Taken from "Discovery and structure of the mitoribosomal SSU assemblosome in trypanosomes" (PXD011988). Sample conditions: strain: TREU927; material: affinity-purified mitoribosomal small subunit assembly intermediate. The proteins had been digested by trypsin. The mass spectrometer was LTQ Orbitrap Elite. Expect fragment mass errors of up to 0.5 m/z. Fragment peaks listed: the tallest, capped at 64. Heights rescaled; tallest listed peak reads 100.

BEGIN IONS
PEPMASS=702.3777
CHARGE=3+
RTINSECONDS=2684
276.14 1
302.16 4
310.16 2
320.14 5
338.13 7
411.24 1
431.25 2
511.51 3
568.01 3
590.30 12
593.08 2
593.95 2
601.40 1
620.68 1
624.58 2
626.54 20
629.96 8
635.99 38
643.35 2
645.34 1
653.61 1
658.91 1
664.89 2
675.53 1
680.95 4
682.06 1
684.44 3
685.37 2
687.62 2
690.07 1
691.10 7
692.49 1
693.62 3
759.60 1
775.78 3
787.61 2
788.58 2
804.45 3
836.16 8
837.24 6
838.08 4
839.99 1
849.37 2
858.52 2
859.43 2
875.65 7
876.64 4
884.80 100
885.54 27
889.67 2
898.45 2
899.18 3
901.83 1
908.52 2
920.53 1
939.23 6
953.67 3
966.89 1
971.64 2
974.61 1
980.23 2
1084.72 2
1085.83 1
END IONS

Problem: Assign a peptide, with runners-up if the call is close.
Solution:
#1 LSHPPARFDLLTNSFVYK (prob. 0.99)

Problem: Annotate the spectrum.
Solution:
1084.72,y(9)
787.61,y(13)(2+)
836.16,y(14)(2+)
884.80,y(15)(2+)
590.30,y(15)(3+)
635.99,y(16)(3+)
338.13,b(3)
302.16,b(6)(2+)
568.01,b(10)(2+)
624.58,b(11)(2+)
898.45,b(16)(2+)
875.65,y(15)-18(2+)
629.96,y(16)-18(3+)
320.14,b(3)-18
1085.83,y(9) iso1

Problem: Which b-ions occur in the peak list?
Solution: b3, b6, b10, b11 and b16.

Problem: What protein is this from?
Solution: NUDIX hydrolase, conserved (Tb11.01.7290, Q381M2), residues 83 to 100.

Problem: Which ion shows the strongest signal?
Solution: That peak, m/z 884.80, is y(15)(2+): the last 15 residues (PPARFDLLTNSFVYK), charge 2+.

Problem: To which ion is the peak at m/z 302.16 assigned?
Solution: The peak at m/z 302.16 is the ion b(6)(2+), which here means the first 6 residues (LSHPPA), charge 2+.